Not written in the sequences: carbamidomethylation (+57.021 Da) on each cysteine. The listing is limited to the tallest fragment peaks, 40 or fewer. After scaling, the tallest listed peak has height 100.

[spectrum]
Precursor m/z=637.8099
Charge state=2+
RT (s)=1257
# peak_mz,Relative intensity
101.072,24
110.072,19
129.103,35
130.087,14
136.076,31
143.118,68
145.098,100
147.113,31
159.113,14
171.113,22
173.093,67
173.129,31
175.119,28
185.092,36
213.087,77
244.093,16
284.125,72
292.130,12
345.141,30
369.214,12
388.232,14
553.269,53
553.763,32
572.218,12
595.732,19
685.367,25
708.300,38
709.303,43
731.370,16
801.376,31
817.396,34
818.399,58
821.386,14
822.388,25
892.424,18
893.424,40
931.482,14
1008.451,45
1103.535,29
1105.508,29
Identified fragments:
y1-H2O 129.103
y1-NH3 130.087
a2 143.118
y1 147.113
b2 171.113
y6 708.300
y7 821.386
y8 892.424
Potential peptides:
1. AVPDALSNECAK	90%
Observed mass: 1273.605 Da
Order not fixed by the main ion series: A1-V2, P3-D4, S7-A11

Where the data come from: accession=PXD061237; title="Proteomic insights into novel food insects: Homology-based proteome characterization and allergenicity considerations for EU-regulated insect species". Proteolysis was carried out with trypsin. Instrument: Q Exactive HF.